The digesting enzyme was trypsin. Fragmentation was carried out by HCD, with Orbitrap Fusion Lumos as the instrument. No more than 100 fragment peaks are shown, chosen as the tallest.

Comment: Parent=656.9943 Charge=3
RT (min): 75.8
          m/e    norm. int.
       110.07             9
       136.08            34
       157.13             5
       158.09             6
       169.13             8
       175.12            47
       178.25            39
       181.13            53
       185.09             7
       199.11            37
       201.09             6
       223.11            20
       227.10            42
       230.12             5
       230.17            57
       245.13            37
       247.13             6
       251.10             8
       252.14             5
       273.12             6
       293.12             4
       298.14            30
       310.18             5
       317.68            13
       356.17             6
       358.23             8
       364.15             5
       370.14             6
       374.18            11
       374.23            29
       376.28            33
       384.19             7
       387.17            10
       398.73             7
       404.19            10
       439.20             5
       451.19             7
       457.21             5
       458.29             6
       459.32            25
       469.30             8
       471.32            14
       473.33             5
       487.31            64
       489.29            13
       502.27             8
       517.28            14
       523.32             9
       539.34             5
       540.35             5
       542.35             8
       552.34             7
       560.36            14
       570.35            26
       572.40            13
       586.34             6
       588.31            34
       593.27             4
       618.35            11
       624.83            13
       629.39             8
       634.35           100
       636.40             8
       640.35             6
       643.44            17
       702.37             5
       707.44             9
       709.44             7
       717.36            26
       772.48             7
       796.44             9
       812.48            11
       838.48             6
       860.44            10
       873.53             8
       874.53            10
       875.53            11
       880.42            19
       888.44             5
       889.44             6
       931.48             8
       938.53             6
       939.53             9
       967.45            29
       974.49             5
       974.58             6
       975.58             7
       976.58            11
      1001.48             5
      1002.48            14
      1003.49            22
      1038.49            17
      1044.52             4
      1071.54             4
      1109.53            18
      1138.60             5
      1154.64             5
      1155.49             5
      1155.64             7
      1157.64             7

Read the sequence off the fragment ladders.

Precursor m/z 656.9943 at 3+ works out to 1967.961 Da neutral mass.

The y series is read from the C-terminus and starts from water plus a proton (19.018):
y1 175.12: +156.10 = R
y3 404.19: +229.07 = a gap that fits D + N (order open)
y4 517.28: +113.09 = L/I
y5 588.31: +71.03 = A
y6 717.36: +129.05 = E
y7 880.42: +163.06 = Y
y8 967.45: +87.03 = S
y9 1038.49: +71.04 = A
y10 1109.53: +71.04 = A
Delta (MH+ - last y): 859.44 = a gap, left open

Reading from the N-terminal end, the b series starts at a proton (1.007):
b1 358.23: +357.22 = Q with the terminal +229.16
b2 471.32: +113.09 = L/I
b3 634.35: +163.03 = M(+31.99)
b5 860.44: +226.09 = a gap that fits E + P (order open)
b6 931.48: +71.04 = A

Partial sequence: [TMT6plex]-QLM[Dioxidation]<226.09>AASYEAL<229.07>R. Any L could be I.

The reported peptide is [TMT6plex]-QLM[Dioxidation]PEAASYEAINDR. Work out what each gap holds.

226.09 = PE (calculated 226.095)
229.07 = ND (calculated 229.070)
Total: 1967.946 Da calculated, 1967.961 Da from the precursor.

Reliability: fairly confident
Peak identities: y1 (175.12), y3 (404.19), y4 (517.28), y5 (588.31), y6 (717.36), y7 (880.42), y8 (967.45), y9 (1038.49), y10 (1109.53), b1 (358.23), b2 (471.32), b3 (634.35), b5 (860.44), b6 (931.48), y1-NH3 (158.09), y2-NH3 (273.12), y3-NH3 (387.17), b8-H2O (1071.54), internal AAS (230.12), internal PEA (298.14), internal YEA (364.15), internal LM[Dioxidation]P (374.18), internal ASYE (451.19), imm Y (136.08), whole tag (230.17)